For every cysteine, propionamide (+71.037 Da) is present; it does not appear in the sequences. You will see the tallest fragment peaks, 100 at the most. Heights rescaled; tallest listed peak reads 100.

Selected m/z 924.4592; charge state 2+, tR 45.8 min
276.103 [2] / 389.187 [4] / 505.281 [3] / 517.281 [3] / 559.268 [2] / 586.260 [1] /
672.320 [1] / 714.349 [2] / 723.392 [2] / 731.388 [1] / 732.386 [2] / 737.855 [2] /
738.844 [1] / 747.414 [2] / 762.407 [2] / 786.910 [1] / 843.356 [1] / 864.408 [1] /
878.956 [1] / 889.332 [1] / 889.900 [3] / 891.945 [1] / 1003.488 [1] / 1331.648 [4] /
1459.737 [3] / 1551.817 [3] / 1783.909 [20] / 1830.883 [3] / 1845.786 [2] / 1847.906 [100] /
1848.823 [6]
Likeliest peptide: M[Oxidation]QLKPM[Oxidation]EINPEMLNK
Estimated confidence: 99%
Modified residues: oxidation on M1 and oxidation on M6
Molecular formula: C78H134N20O25S3
Calculated mass: 1846.8991 Da
Intensity explained: 71%
Cleavages seen: 7 of 14
Protein's organism: Homo sapiens
Residues the ladder does not order: M1-Q2, P5-I8, P10-E11, L13-K15
Labelled peaks: 1847.906 precursor; 389.187 b3; 1331.648 y11; 1459.737 y12; 505.281 y4; 517.281 b4; 737.855 b12^2; 714.349 y6-17; 276.103 b2; 559.268 b9^2; 731.388 y6; 1003.488 b8; 672.320 b11^2; 786.910 y13^2

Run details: This sample is of Homo sapiens origin. Recorded for this sample: material: cerebral cortex; clinical group: Alzheimer disease; extract: sarkosyl-insoluble fraction. Digestion was done with trypsin. Spectra from timsTOF Pro.